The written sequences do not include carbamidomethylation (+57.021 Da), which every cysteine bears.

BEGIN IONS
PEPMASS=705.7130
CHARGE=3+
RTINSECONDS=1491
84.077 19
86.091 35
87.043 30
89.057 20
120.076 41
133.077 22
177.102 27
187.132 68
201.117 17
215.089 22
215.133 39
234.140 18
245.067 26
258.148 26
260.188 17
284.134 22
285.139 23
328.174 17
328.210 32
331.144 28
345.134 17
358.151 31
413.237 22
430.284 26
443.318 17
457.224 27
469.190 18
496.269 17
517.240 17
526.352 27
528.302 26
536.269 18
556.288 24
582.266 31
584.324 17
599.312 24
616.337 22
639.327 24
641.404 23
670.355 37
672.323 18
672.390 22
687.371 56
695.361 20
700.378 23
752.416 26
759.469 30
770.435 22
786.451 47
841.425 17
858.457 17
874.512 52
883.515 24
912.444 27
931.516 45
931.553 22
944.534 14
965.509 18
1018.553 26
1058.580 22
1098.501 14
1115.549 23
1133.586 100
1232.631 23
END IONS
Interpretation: TILVVDEIVDSGN[+0.9840]SLEAVLK
Confidence in the match: leaning
Measured neutral mass: 2114.117 Da
Matched peaks: 328.210: y6-NH3²⁺, 526.352: b5, 641.404: b6, 752.416: b7-H2O, 759.469: y7, 770.435: b7, 883.515: b8, 931.516: y9, 1018.553: y10, 1115.549: y11-H2O, 1133.586: y11, 1232.631: y12

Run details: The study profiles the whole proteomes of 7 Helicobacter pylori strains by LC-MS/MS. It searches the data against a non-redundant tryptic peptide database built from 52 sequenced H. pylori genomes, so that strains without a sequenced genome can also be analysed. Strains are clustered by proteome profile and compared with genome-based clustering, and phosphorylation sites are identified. The sample: organism: Helicobacter pylori. The protein sample was treated with trypsin for digestion.